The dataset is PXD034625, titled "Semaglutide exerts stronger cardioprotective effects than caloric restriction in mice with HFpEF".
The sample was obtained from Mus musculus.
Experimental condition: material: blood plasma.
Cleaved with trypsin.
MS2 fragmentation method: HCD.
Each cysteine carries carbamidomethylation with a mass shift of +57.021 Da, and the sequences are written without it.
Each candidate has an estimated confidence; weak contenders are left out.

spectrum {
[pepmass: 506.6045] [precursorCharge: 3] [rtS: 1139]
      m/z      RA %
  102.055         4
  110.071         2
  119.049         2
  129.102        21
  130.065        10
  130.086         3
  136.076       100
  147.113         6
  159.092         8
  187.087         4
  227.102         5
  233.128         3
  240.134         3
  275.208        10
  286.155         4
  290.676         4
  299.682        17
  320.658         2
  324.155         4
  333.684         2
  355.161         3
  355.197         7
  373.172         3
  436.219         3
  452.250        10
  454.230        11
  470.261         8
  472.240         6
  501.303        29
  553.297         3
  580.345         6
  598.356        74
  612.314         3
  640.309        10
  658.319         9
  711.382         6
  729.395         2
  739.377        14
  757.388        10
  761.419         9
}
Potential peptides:
* EDKVWVYPPEKK	99%
Elemental formula: C72H108N16O20
Calculated mass: 1516.7926 Da
Mass error: -0.6 ppm
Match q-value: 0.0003
Neutral mass: 1516.792 Da
Fragment matches:
136.076: Imm-Y
598.356: y5
501.303: y4
129.102: y1-H2O
299.682: y5(2+)
739.377: b6-H2O
454.230: b4-H2O
757.388: b6
640.309: b5-H2O
275.208: y2
452.250: int PPEK
761.419: y6
658.319: b5
159.092: Imm-W
355.197: int PEK
580.345: y5-H2O
147.113: y1
472.240: b4
227.102: int PE
324.155: int PPE
187.087: b3(2+)
102.055: a1
286.155: int VW
290.676: y5-H2O(2+)
130.086: y1-NH3
373.172: b3
355.161: b3-H2O
320.658: b5-H2O(2+)
729.395: a6